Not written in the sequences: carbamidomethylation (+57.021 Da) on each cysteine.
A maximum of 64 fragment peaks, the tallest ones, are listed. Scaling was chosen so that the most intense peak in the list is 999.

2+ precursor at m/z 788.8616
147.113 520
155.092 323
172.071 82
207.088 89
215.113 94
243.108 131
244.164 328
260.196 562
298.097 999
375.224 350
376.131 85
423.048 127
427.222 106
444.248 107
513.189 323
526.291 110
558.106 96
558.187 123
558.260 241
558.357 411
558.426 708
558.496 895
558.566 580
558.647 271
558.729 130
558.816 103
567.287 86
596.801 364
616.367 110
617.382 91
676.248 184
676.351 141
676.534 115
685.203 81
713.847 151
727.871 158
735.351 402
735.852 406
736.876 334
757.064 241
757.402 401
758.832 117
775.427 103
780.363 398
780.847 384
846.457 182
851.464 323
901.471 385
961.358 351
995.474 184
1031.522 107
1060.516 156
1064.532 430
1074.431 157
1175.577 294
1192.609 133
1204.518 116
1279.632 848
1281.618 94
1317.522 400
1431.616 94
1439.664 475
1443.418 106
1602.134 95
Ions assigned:
147.11: y1
260.20: y2
375.22: y3
616.37: y5
901.47: y8
1064.53: y9
1192.61: y10
596.80: y10^2
1279.63: y11
1439.66: y12
298.10: b2
513.19: b4
676.25: b5
961.36: b8
1074.43: b9
1317.52: b11
1175.58: y10-NH3
172.07: internal-NG
376.13: internal-CSQ
Best hit: HCSQYNGNLQDLK
ID confidence: high, 99%
Monoisotopic mass: 1575.7100 Da | Mass error: -0.9 ppm | Share of listed intensity explained: 41% | Neutral mass: 1575.709 Da

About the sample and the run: The sample under study is from Homo sapiens. Conditions of this sample: strain: NB4; material: cells; medium: RPMI-1640; method: label-free nanoLC-MS/MS, Q Exactive, Top10 HCD. Ion dissociation was performed by HCD.